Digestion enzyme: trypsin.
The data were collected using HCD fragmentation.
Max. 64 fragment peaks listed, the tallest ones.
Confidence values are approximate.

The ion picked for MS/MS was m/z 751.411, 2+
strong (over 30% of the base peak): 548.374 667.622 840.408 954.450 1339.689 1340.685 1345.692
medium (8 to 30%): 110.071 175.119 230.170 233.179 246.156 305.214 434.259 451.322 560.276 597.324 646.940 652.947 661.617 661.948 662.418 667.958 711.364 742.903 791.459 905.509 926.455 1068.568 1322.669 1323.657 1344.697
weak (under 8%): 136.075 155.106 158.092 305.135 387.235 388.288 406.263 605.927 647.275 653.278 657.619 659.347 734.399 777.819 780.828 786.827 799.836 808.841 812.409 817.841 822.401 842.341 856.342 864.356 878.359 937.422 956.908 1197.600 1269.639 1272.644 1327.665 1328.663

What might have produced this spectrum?
#1 (+304.21)-EYNENPK(+304.21) 99%

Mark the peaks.
136.075 imm(Y), 305.214 cleaved tag, 406.263 a1+, 434.259 b1+, 451.322 y1+, 548.374 y2+, 597.324 b2+, 662.418 y3+, 711.364 b3+, 742.903 precursor-NH3++, 791.459 y4+, 812.409 a4+, 822.401 b4-H2O+, 840.408 b4+, 905.509 y5+, 926.455 a5+, 937.422 b5-NH3+, 954.450 b5+, 1068.568 y6+

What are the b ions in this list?
b1, b2, b3, b4 and b5.

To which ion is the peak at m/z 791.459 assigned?
m/z 791.459: y4+, the last 4 residues (ENPK), charge 1+.

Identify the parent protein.
X-linked retinitis pigmentosa GTPase regulator (Rpgr, Q9R0X5), residues 897 to 903.

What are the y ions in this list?
y1, y2, y3, y4, y5 and y6.